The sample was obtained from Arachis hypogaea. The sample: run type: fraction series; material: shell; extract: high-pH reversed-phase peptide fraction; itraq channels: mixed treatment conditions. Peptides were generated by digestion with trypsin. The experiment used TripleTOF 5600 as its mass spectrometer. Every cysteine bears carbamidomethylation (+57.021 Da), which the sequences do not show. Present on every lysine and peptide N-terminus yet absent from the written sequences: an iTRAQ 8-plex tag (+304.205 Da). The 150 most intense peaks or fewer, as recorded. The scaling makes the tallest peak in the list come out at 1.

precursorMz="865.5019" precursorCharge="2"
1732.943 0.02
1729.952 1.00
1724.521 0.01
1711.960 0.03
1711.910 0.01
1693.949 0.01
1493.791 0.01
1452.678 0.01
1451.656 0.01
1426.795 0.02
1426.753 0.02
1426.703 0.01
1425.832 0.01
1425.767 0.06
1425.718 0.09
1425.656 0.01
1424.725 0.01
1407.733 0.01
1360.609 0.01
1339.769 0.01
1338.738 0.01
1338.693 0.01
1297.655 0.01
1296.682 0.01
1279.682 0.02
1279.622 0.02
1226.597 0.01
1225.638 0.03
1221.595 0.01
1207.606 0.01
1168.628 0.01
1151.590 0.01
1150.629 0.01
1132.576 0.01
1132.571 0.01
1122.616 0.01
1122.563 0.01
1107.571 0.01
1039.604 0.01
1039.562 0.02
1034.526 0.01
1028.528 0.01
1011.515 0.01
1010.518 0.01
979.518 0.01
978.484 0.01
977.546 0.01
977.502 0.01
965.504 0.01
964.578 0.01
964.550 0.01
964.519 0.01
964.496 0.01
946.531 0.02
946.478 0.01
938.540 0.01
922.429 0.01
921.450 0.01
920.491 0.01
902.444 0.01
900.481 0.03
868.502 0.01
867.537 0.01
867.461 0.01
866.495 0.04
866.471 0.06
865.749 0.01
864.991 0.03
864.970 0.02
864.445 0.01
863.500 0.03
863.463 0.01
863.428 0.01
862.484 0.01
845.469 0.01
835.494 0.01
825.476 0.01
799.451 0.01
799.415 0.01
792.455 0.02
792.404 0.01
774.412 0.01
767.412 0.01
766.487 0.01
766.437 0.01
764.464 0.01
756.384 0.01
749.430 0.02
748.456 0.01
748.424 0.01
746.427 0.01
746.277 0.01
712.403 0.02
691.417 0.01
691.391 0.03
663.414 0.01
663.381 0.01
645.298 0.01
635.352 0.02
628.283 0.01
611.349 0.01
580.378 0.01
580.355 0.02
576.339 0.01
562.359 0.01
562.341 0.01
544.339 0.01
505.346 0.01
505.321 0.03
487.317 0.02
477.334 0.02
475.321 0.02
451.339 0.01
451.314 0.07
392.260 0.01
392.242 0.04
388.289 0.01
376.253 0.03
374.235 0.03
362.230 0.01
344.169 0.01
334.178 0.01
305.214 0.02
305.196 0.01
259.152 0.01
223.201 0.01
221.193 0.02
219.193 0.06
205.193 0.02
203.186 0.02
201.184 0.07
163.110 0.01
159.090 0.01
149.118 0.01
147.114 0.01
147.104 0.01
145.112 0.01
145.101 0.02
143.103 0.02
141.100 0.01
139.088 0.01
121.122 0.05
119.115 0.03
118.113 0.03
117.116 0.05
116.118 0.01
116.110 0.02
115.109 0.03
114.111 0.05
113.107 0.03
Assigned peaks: 451.31 -> y1; 580.36 -> y2; 766.44 -> y3; 938.54 -> y5; 1039.56 -> y6; 1168.63 -> y7; 1225.64 -> y8; 1338.69 -> y9; 392.24 -> b1; 505.32 -> b2; 562.36 -> b3; 691.39 -> b4; 792.46 -> b5; 863.46 -> b6; 964.52 -> b7; 1279.62 -> b9; 748.42 -> y3-H2O; 920.49 -> y5-H2O; 1151.59 -> y7-NH3; 1207.61 -> y8-H2O; 487.32 -> b2-H2O; 544.34 -> b3-H2O; 774.41 -> b5-H2O; 845.47 -> b6-H2O; 946.53 -> b7-H2O; 1132.58 -> b8-H2O; 477.33 -> a2; 1729.95 -> precursor; 159.09 -> imm(W); 113.11 -> tag reporter; 114.11 -> tag reporter; 115.11 -> tag reporter; 116.11 -> tag reporter; 116.12 -> tag reporter; 117.12 -> tag reporter; 118.11 -> tag reporter; 119.12 -> tag reporter; 121.12 -> tag reporter
First choice: SIGETATWEK [0.60]; or SLGETATWEK [0.35]
Precursor neutral mass: 1728.989 Da